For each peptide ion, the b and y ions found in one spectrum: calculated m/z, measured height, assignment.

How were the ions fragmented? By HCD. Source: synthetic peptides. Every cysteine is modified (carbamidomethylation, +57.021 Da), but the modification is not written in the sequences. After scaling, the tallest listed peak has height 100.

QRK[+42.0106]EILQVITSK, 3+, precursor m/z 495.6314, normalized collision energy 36
147.113 18 y1+
234.145 30 y2+
285.167 6 b2+
292.661 16 b4++
335.193 65 y3+
349.203 7 b5++
405.745 3 b6++
448.277 36 y4+
455.272 7 b3+
469.775 1 b7++
547.345 36 y5+
584.315 100 b4+
675.404 30 y6+
697.399 63 b5+
788.488 15 y7+
810.483 18 b6+
938.542 8 b7+

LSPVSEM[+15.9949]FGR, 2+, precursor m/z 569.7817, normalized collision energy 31
175.119 4 y1+
201.123 11 b2+
232.140 3 y2+
379.209 2 y3+
421.197 2 y7++
469.724 100 y8++
513.240 6 y9++
526.244 6 y4+
655.287 8 y5+
742.319 79 y6+
841.387 21 y7+
938.440 22 y8+
1025.472 3 y9+

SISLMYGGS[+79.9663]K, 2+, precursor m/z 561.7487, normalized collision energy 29
147.113 10 y1+
201.123 92 b2+
288.155 17 b3+
401.239 4 b4+
428.154 11 y4+
591.217 23 y5+
722.258 30 y6+
835.342 14 y7+
922.374 100 y8+

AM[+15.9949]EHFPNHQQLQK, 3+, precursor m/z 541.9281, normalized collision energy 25
147.113 67 y1+
490.706 33 b8++
496.767 33 y8++
554.735 33 b9++
570.301 67 y9++
618.764 67 b10++
638.831 67 y10++
644.373 67 y5+
675.306 67 b11++
703.352 100 y11++
739.336 100 b12++

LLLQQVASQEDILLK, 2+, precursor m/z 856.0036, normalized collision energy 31
147.113 15 y1+
227.175 100 b2+
260.197 20 y2+
340.259 20 b3+
373.281 29 y3+
468.318 14 b4+
486.365 20 y4+
596.377 14 b5+
601.392 13 y5+
622.348 1 y11++
695.445 9 b6+
730.435 12 y6+
766.482 4 b7+
858.493 10 y7+
945.525 47 y8+
1016.562 89 y9+
1115.631 49 y10+
1225.642 9 b11+
1243.689 34 y11+
1371.748 12 y12+
1484.832 7 y13+

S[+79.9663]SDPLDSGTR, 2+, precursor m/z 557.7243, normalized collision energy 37
175.119 10 y1+
255.038 2 b2+
276.167 2 y2+
333.188 9 y3+
373.196 32 y7++
420.220 66 y4+
535.247 74 y5+
648.331 46 y6+
745.384 100 y7+
860.411 2 y8+

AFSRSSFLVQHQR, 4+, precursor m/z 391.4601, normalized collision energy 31
175.119 23 y1+
219.113 7 b2+
220.622 15 y3++
284.651 6 y4++
303.178 28 y2+
334.185 14 y5++
390.727 7 y6++
440.236 78 y3+
448.909 28 y11+++
464.262 2 y7++
497.932 13 y12+++
498.269 10 b9++
549.278 2 b5+
568.295 100 y4+
636.310 3 b6+
667.363 50 y5+
672.860 2 y11++
780.448 6 y6+
783.378 2 b7+

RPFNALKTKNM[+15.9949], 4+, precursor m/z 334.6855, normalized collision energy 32
166.053 13 y1+
254.161 100 b2+
280.096 18 y2+
319.171 12 y5++
375.713 4 y6++
401.230 37 b3+
408.191 8 y3+
411.231 7 y7++
468.253 3 y8++
509.239 34 y4+
515.273 10 b4+
586.310 2 b5+
637.334 25 y5+
750.418 4 y6+